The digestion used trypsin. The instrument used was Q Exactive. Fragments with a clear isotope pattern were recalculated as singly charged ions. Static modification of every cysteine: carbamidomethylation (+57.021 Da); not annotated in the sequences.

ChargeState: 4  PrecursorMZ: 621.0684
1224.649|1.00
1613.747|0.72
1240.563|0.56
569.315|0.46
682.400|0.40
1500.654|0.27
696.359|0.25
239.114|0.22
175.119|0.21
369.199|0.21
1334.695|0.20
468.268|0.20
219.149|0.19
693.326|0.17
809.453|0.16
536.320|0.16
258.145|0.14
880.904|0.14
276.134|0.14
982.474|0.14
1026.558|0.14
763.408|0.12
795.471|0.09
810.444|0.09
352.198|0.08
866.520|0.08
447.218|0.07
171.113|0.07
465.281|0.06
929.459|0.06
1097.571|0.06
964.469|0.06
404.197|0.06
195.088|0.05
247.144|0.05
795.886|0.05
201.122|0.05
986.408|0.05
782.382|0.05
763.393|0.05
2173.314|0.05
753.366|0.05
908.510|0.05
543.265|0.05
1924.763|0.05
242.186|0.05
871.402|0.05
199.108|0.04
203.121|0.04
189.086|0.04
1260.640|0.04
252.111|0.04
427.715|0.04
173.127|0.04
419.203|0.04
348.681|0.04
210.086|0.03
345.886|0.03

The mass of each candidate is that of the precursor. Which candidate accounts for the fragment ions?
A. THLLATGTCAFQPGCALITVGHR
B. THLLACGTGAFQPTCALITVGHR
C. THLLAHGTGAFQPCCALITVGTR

B. The b and y ion matches total 12 for A, 17 for B and 5 for C.

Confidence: 99%
Peak labels:
| m/z | ion |
|---|---|
| 175.119 | y1 |
| 369.199 | y3 |
| 468.268 | y4 |
| 569.315 | y5 |
| 682.400 | y6 |
| 866.520 | y8 |
| 1026.558 | y9 |
| 1224.649 | y11 |
| 239.114 | b2 |
| 352.198 | b3 |
| 465.281 | b4 |
| 536.320 | b5 |
| 696.359 | b6 |
| 348.681 | b6^2+ |
| 753.366 | b7 |
| 427.715 | b8^2+ |
| 982.474 | b10 |
| 1334.695 | y12-18 |
| 447.218 | b9-18^2+ |
| 964.469 | b10-18 |
| 1240.563 | b12-17 |
| 171.113 | internal-PT-28 |
| 173.127 | internal-TV-28 |
| 195.088 | internal-GH |
| 199.108 | internal-PT |
| 201.122 | internal-TV |
| 258.145 | internal-TVG |
| 276.134 | internal-FQ |